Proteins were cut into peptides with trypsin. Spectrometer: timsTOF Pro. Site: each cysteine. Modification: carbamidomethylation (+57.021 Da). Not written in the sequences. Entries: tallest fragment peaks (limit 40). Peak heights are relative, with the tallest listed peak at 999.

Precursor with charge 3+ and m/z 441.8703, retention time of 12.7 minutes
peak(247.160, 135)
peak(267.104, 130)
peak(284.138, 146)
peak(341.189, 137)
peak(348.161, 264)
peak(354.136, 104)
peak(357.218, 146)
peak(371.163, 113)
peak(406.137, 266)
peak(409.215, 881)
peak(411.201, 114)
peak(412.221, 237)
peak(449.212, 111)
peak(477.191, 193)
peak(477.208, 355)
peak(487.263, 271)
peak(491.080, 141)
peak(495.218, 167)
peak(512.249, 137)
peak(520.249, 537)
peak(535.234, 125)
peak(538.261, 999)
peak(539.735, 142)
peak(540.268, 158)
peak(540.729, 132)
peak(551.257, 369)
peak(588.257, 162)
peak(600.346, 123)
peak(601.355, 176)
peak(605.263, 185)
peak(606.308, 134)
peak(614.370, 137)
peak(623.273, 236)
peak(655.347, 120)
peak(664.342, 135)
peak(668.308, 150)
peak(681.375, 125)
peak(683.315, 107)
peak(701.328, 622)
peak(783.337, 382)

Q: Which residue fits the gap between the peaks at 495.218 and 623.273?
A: Observed 128.055, residue mass 128.059, matched to glutamine (Q).

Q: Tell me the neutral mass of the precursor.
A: A neutral mass of 1322.589 Da follows from (m/z − 1.00728) × 3.

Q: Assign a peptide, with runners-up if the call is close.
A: EVHEQYEYAR, confident, 99%

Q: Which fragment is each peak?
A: 348.161 b3-H2O; 409.215 y3; 477.208 b4-H2O; 495.218 b4; 520.249 y4-H2O; 538.261 y4; 539.735 b8++; 605.263 b5-H2O; 623.273 b5; 683.315 y5-H2O; 701.328 y5

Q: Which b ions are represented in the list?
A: b4, b5 and b8.

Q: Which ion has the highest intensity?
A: That peak, m/z 538.261, is y4: the last 4 residues (EYAR), charge 1+.